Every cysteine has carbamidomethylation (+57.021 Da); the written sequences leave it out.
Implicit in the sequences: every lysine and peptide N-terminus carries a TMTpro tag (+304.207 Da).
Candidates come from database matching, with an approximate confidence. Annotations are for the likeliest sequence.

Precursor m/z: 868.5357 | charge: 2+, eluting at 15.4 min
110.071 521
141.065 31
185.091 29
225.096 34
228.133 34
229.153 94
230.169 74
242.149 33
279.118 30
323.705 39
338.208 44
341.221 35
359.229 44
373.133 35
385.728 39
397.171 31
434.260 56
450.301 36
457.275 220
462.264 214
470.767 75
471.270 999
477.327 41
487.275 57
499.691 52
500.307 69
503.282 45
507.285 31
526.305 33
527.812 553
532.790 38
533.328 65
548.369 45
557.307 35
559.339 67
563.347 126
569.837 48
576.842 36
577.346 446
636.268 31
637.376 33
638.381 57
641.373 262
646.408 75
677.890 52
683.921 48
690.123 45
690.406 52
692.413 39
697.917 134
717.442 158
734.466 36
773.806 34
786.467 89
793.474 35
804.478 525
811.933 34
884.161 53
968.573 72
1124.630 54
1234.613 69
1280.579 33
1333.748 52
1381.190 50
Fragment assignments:
- b6^2, 471.27
- b7^2, 527.81
- b5, 804.48
- Imm-H, 110.07
- b8^2, 577.35
- b9^2, 641.37
- b6-H2O^2, 462.26
- b4, 717.44
- b10^2, 697.92
- y2, 229.15
- b5-H2O, 786.47
- b3, 646.41
- b2, 533.33
- b1, 434.26
- SH internal, 225.10
- VQ internal, 228.13
- QL internal, 242.15
Likeliest peptide: EVLASHLVQLIPI
ID confidence: 99%
Theoretical neutral mass: 1735.0568 Da
Precursor error: +0.0 ppm
Matched intensity: 65%
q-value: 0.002
Protein match: Transportin-2 (TNPO2, O14787)
Protein's organism: Homo sapiens
Termini: one end was not made by the enzyme
Residues the ladder does not order: P12-I13

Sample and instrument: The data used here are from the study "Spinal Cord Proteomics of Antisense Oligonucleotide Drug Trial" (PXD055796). Origin (species): Homo sapiens. The sample: run type: fraction series; material: spinal cord tissue; extract: high-pH reversed-phase peptide fraction; fraction: 28. Digestion: trypsin. Note that the data were acquired on Orbitrap Astral with HCD fragmentation.